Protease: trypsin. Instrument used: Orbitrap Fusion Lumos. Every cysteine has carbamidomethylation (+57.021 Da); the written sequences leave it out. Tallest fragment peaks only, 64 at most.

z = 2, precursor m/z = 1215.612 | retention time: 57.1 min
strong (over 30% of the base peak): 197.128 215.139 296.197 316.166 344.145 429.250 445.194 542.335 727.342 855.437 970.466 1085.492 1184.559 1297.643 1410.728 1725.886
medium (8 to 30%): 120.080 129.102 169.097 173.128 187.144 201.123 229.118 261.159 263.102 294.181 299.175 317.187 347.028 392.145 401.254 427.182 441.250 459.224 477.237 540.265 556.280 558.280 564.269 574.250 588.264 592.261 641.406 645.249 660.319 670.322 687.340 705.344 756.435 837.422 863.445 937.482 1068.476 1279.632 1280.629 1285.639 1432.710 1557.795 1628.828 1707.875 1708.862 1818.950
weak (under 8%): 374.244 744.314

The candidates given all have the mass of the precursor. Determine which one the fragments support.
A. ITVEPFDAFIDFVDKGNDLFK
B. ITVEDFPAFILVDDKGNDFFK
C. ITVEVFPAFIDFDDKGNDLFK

Candidate B. In terms of matched b and y ions, the counts are 6 for A, 18 for B and 2 for C.

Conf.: 0.99
Ion assignments: immonium F (120.080) | y1-18 (129.102) | internal-PA (169.097) | internal-TV-28 (173.128) | a2 (187.144) | b2-18 (197.128) | internal-TV (201.123) | b2 (215.139) | internal-VE (229.118) | internal-FI (261.159) | internal-DF (263.102) | y2 (294.181) | b3-18 (296.197) | internal-FPA (316.166) | internal-VED (344.145) | internal-FIL (374.244) | internal-EDF (392.145) | internal-PAFI (429.250) | y3 (441.250) | internal-TVED (445.194) | b5-18 (540.265) | internal-PAFIL (542.335) | y4 (556.280) | b5 (558.280) | internal-PAFILV (641.406) | y5 (670.322) | b6-18 (687.340) | b6 (705.344) | y6 (727.342) | y7-18 (837.422) | y7 (855.437) | y15^2 (863.445) | y8 (970.466) | y9 (1085.492) | y10 (1184.559) | y11-18 (1279.632) | y11-18+i (1280.629) | y11 (1297.643) | y12 (1410.728) | y13 (1557.795) | y14 (1628.828) | y15-18 (1707.875) | y15-17 (1708.862) | y15 (1725.886)